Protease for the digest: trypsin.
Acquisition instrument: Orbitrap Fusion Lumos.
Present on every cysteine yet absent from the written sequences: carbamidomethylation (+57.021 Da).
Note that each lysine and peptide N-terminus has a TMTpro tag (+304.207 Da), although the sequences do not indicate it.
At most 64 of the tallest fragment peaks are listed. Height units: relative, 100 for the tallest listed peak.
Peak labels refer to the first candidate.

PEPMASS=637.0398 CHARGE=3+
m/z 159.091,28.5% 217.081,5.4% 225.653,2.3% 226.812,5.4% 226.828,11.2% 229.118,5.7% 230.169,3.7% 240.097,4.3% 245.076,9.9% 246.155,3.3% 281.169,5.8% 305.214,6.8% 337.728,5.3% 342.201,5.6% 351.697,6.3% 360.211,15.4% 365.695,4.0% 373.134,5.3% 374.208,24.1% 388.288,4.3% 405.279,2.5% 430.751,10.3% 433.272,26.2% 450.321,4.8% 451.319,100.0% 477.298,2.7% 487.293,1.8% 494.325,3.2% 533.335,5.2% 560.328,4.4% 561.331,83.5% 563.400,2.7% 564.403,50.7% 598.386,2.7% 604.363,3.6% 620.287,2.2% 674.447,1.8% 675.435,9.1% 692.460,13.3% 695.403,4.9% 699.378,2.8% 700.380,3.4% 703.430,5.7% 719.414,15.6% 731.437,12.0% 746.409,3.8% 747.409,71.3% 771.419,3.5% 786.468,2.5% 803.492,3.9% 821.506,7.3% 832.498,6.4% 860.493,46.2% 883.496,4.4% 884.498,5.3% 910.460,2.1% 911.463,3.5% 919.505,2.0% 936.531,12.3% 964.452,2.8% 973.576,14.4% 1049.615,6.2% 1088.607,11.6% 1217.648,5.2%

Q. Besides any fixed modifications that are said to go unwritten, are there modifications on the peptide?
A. The answer is no.

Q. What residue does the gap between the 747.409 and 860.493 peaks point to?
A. The peaks are 113.084 apart, matching leucine or isoleucine (L/I) with residue mass 113.084.

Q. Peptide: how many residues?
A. The peptide is 10 residues long.

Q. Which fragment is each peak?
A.
imm W: 159.091
int(DE-CO): 217.081
int(LD): 229.118
int(DE): 245.076
intact tag: 305.214
int(LLD): 342.201
int(DEQ): 373.134
a1: 405.279
b1: 433.272
y1: 451.319
a2: 533.335
b2: 561.331
y2: 564.403
y3-H2O: 674.447
y3-NH3: 675.435
y3: 692.460
a3: 719.414
b3: 747.409
y4-H2O: 803.492
y4: 821.506
a4: 832.498
b4: 860.493
y5-NH3: 919.505
y5: 936.531
b5: 973.576
y6: 1049.615
b6: 1088.607
b7: 1217.648

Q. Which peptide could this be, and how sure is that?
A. QQWLLDEQLK
Posterior probability: 99%

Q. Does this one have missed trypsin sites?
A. No site was missed.

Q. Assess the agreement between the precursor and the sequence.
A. Computed m/z 637.0395, giving +0.5 ppm error.

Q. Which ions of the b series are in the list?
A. b1, b2, b3, b4, b5, b6 and b7.